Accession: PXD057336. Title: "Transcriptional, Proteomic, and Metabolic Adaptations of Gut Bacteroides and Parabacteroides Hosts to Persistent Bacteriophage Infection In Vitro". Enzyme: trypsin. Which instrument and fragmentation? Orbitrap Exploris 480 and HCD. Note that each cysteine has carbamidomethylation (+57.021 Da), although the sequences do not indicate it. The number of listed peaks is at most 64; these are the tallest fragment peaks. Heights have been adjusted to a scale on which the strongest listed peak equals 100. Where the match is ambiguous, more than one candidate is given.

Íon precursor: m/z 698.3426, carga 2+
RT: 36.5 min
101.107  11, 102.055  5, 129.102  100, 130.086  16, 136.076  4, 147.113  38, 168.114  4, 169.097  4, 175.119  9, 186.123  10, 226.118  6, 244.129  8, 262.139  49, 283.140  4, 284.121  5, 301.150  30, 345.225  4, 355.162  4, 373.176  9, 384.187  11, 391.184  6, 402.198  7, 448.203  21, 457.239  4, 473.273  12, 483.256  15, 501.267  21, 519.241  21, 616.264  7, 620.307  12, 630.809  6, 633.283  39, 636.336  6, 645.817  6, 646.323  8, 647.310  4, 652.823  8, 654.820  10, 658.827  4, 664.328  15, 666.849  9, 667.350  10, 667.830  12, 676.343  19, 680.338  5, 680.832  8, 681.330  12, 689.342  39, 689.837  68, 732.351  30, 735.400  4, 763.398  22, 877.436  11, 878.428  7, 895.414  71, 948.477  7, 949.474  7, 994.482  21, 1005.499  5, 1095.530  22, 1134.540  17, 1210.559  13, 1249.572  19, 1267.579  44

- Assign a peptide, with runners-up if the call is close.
  KGDTVYVNAGEDK
P(correct): 0.99
Also possible: nothing close

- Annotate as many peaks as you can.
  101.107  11 a1, 102.055  5 imm. E, 129.102  100 y1-H2O, 130.086  16 y1-NH3, 136.076  4 imm. Y, 147.113  38 y1, 168.114  4 b2-H2O, 169.097  4 b2-NH3, 175.119  9 unassigned, 186.123  10 b2, 226.118  6 unassigned, 244.129  8 y2-H2O, 262.139  49 y2, 283.140  4 b3-H2O, 284.121  5 b3-NH3, 301.150  30 b3, 345.225  4 unassigned, 355.162  4 unassigned, 373.176  9 unassigned, 384.187  11 b4-H2O, 391.184  6 y3, 402.198  7 b4, 448.203  21 y4, 457.239  4 unassigned, 473.273  12 a5, 483.256  15 b5-H2O, 501.267  21 b5, 519.241  21 y5, 616.264  7 unassigned, 620.307  12 unassigned, 630.809  6 unassigned, 633.283  39 y6, 636.336  6 a6, 645.817  6 unassigned, 646.323  8 b6-H2O, 647.310  4 unassigned, 652.823  8 unassigned, 654.820  10 unassigned, 658.827  4 unassigned, 664.328  15 b6, 666.849  9 unassigned, 667.350  10 unassigned, 667.830  12 unassigned, 676.343  19 unassigned, 680.338  5 unassigned, 680.832  8 unassigned, 681.330  12 unassigned, 689.342  39 unassigned, 689.837  68 unassigned, 732.351  30 y7, 735.400  4 a7, 763.398  22 b7, 877.436  11 b8, 878.428  7 unassigned, 895.414  71 y8, 948.477  7 b9, 949.474  7 b9 M+1, 994.482  21 y9, 1005.499  5 b10, 1095.530  22 y10, 1134.540  17 b11, 1210.559  13 y11, 1249.572  19 b12, 1267.579  44 y12

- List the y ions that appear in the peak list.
  y1, y2, y3, y4, y5, y6, y7, y8, y9, y10, y11 and y12.

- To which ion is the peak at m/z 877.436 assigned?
  The identity of the m/z 877.436 peak is b8: the first 8 residues (KGDTVYVN), charge 1+.